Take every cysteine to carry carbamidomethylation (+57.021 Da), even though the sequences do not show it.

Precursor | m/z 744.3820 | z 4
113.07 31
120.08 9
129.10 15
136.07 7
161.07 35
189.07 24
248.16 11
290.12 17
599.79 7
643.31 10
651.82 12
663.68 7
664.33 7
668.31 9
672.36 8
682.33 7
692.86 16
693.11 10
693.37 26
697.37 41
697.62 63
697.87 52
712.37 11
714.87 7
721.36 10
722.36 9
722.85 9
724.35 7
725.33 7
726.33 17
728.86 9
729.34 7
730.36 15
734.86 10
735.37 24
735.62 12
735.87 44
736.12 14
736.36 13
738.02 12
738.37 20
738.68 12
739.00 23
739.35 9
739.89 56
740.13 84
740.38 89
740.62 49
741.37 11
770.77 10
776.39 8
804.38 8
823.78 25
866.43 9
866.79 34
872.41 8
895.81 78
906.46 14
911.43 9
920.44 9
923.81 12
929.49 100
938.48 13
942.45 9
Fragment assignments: 929.49: y25³⁺, 740.38: p-NH3⁴⁺ 13C, 740.13: p-NH3⁴⁺, 895.81: y24³⁺, 697.62: y25⁴⁺ 13C, 739.89: p-H2O⁴⁺, 697.87: y25⁴⁺ 13C2, 740.62: p-NH3⁴⁺ 13C2, 697.37: y25⁴⁺, 161.07: a2, 866.79: y23³⁺, 823.78: y22³⁺, 189.07: b2, 290.12: b3, 129.10: y1-H2O, 248.16: y2
Peptide: GMTSECSEIRQAGRPNKPDSITVVITK
Est. probability: 60%
Alternative assignments: none of these [40%]
Measured neutral mass: 2973.499 Da

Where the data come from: Sample details: run type: standard. The fragments were produced by HCD. Material: synthetic peptides.